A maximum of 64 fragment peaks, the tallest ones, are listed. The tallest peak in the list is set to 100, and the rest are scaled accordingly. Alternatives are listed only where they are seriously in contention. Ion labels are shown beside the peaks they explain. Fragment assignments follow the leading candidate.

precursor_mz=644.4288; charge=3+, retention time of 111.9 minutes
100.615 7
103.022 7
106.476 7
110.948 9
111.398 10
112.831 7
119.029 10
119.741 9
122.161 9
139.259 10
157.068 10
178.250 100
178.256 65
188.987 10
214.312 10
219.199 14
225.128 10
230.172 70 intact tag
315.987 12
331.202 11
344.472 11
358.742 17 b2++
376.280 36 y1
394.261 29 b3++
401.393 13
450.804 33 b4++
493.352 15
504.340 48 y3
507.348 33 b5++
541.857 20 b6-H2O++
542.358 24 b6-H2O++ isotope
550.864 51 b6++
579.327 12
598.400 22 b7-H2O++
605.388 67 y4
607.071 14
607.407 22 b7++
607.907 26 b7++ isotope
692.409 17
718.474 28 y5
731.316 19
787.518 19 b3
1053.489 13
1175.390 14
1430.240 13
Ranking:
- [TMT6plex]-K[TMT6plex]EALLSLLTGAK[TMT6plex] (prob. 0.99)
Modified residues: a TMT 6/10/11-plex tag on the N-terminus, a TMT 6/10/11-plex tag on K1 and a TMT 6/10/11-plex tag on K12 | Calculated monoisotopic mass: 1930.2435 Da | Intensity explained: 54% | From protein: Nicotinate-nucleotide--dimethylbenzimidazole phosphoribosyltransferase (cobT, B8G2F3) | Taxon: Desulfitobacterium hafniense | Observed mass: 1930.265 Da

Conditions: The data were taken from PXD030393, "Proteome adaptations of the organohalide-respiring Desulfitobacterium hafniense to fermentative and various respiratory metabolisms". In terms of species, the sample is from Desulfitobacterium hafniense DCB-2. Sample conditions: strain: DCB-2; material: cells; extract: OFF-Gel peptide fraction; fraction: 12. Protease for the digest: trypsin. Peptides were fragmented with HCD and the spectra were recorded on Orbitrap Fusion Lumos.